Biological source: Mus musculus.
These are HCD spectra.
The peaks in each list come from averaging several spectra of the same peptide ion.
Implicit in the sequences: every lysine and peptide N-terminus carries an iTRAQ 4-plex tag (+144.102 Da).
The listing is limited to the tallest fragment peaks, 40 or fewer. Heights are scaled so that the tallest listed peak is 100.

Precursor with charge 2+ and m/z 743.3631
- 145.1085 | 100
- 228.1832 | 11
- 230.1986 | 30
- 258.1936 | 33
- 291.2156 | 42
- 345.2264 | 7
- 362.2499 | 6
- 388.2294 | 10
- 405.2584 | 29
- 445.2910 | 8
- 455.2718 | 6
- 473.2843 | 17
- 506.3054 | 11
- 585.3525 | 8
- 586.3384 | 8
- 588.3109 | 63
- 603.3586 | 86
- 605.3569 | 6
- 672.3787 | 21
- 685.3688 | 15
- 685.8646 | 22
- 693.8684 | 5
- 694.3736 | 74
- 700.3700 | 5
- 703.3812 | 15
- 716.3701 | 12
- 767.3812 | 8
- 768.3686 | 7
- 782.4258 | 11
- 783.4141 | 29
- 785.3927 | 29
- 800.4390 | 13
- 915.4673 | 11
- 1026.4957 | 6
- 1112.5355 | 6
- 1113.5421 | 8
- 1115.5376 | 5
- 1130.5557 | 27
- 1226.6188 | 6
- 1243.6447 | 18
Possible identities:
1) ISQDQS(ph)PTNK: confident
Mods: phosphorylation on S6
Elemental formula: C53[13C]6H101N16[15N]2O24P
Theoretical neutral mass: 1484.7116 Da
Intensity explained: 76%
Annotated peaks: 145.1085 cleaved tag; 230.1986 a1; 258.1936 b1; 291.2156 y1; 345.2264 b2; 388.2294 y2-17; 405.2584 y2; 445.2910 a3; 455.2718 b3-18; 473.2843 b3; 506.3054 y3; 585.3525 y4-18; 588.3109 b4; 603.3586 y4; 672.3787 y5-98; 694.3736 p-98^2+; 716.3701 b5; 785.3927 b6-98; 800.4390 y6-98; 915.4673 y7-98; 1130.5557 y9-98